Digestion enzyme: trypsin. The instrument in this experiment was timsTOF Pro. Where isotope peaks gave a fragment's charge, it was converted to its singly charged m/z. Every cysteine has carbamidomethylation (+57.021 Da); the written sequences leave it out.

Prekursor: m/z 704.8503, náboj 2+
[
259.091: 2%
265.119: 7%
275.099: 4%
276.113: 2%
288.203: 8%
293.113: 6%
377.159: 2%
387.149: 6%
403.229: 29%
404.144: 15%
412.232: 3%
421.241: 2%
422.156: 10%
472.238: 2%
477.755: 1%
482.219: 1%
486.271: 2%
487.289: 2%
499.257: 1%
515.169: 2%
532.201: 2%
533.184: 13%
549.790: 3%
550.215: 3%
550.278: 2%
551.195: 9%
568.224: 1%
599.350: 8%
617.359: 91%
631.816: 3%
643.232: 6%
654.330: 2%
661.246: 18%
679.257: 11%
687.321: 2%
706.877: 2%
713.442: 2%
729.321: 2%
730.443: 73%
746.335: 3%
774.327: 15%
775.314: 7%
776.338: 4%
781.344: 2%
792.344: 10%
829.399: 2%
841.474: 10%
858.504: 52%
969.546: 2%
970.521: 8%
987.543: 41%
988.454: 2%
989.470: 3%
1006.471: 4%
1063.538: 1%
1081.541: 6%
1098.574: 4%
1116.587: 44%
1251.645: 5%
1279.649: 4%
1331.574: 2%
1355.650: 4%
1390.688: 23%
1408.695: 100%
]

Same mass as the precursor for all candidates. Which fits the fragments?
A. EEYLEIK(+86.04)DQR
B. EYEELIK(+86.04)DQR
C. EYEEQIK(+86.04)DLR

Select C (EYEEQIK(+86.04)DLR). Tally of matched b and y ions: 4 for A, 7 for B and 14 for C.

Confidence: probable, 90%
Fragment annotation: 259.091 (int(EE)), 265.119 (a2+), 275.099 (b2-H2O+), 288.203 (y2+), 293.113 (b2+), 387.149 (int(EEQ)), 403.229 (y3+), 404.144 (b3-H2O+), 421.241 (y6-NH3++), 422.156 (b3+), 533.184 (b4-H2O+), 549.790 (y8-H2O++), 550.215 (int(YEEQ)), 550.278 (y8-NH3++), 551.195 (b4+), 599.350 (y4-H2O+), 617.359 (y4+), 631.816 (y9-NH3++), 661.246 (b5-H2O+), 679.257 (b5+), 730.443 (y5+), 774.327 (b6-H2O+), 775.314 (b6-NH3+), 792.344 (b6+), 841.474 (y6-NH3+), 858.504 (y6+), 969.546 (y7-H2O+), 970.521 (y7-NH3+), 987.543 (y7+), 988.454 (b7-H2O+), 1006.471 (b7+), 1098.574 (y8-H2O+), 1116.587 (y8+), 1279.649 (y9+), 1408.695 (precursor+)